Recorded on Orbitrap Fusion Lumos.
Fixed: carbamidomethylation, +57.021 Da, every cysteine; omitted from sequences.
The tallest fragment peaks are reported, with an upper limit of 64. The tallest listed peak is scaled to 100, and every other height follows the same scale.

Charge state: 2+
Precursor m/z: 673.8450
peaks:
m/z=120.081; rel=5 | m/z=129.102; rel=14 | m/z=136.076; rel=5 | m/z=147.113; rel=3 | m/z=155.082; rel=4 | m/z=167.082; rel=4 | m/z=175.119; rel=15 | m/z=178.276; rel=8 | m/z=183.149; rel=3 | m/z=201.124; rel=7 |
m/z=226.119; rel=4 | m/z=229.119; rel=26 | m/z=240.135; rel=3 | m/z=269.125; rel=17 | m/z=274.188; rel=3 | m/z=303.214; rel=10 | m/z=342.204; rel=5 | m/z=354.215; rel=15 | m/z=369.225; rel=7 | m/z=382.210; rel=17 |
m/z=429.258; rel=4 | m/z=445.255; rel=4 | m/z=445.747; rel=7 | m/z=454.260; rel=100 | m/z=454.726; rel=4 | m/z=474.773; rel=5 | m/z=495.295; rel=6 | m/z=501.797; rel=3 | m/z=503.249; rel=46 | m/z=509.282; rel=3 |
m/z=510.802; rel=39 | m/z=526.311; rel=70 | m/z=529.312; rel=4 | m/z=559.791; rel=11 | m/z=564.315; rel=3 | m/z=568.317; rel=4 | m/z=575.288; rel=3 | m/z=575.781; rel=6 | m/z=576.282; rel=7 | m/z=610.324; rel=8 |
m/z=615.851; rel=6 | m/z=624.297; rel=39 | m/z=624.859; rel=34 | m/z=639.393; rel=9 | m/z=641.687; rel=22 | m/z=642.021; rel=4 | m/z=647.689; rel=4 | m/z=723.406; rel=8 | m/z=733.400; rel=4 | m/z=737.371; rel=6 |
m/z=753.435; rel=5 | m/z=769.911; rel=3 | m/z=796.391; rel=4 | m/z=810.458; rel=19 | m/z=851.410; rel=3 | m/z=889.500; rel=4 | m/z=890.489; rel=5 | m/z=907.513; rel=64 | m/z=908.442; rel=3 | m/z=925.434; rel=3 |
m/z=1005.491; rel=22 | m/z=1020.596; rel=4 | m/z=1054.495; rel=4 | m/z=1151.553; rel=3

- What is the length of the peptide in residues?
  It has 12 residues.

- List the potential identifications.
  LDLPGNLPGS(ph)KR
Estimated probability: 0.99

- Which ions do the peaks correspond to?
  int. PG 155.082, y1 175.119, a2 201.124, b2 229.119, int. PGN 269.125, y2 303.214, b3 342.204, int. LPGN 382.210, y4-H3PO4 429.258, y9-H3PO4^2+ 454.260, y8^2+ 454.726, y9^2+ 503.249, y10-H3PO4^2+ 510.802, y5-H3PO4 526.311, y10^2+ 559.791, y11-H3PO4^2+ 568.317, b6 610.324, p-H3PO4^2+ 624.859, y6-H3PO4 639.393, b7 723.406, y6 737.371, y7-H3PO4 753.435, y8-H3PO4 810.458, y7 851.410, y9-H3PO4 907.513, y8 908.442, y9 1005.491, y10-H3PO4 1020.596

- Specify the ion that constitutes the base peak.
  The peak at m/z 454.260 is assigned to y9-H3PO4^2+, which represents the last 9 residues (PGNLPGSKR), charge 2+ after loss of phosphoric acid.

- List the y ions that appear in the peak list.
  y1, y2, y6, y7, y8, y9 and y10.

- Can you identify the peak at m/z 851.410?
  Ion: y7. m/z: 851.410. Corresponds to the last 7 residues (NLPGSKR), charge 1+.

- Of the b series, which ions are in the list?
  b2, b3, b6 and b7.